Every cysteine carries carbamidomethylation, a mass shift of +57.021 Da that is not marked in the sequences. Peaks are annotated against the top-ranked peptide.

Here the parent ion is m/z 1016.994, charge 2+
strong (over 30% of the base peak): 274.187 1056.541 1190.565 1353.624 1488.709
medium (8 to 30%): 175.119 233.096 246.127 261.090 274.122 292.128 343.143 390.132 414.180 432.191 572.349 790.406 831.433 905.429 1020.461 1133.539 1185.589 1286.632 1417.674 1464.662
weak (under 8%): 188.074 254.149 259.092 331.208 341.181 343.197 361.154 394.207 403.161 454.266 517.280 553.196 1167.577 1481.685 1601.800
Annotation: 175.119 is y1 | 274.187 is y2 | 331.208 is y3 | 572.349 is y5 | 831.433 is y8 | 1056.541 is y11 | 1185.589 is y12 | 1286.632 is y13 | 1417.674 is y14 | 1488.709 is y15 | 1601.800 is y16 | 274.122 is b2 | 361.154 is b3 | 432.191 is b4 | 1167.577 is y12-H2O | 343.143 is b3-H2O | 414.180 is b4-H2O | 246.127 is a2 | 233.096 is int MT | 343.197 is int SAIA
Top hit: CISAIAMTEPGAGSDLQGVR, probability 99%
Chemical formula: C83H141N25O30S2 | Theoretical neutral mass: 2031.9718 Da | Matched intensity: 55% | Cleavages seen: 13 of 19 | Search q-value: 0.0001 | Protein match: Long-chain specific acyl-CoA dehydrogenase, mitochondrial (ACADL, A0A671WYB1) | Position in protein: 168-187 | Protein's organism: Sparus aurata | Neutral mass: 2031.973 Da
Likely co-fragmented peptide: MEEYQYGLDDSSLNDVR (2+, m/z 1017.44): 261.090 is b2 | 390.132 is b3 | 553.196 is b4 | 790.406 is y7 | 905.429 is y8 | 1020.461 is y9 | 1133.539 is y10 | 1190.565 is y11 | 1353.624 is y12 | 1481.685 is y13

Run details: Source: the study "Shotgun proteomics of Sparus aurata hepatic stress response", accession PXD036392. Sample origin: Sparus aurata. Conditions of this sample: material: liver; trial: net handling; time: 45 days. Proteins were digested with trypsin. The data come from Q Exactive.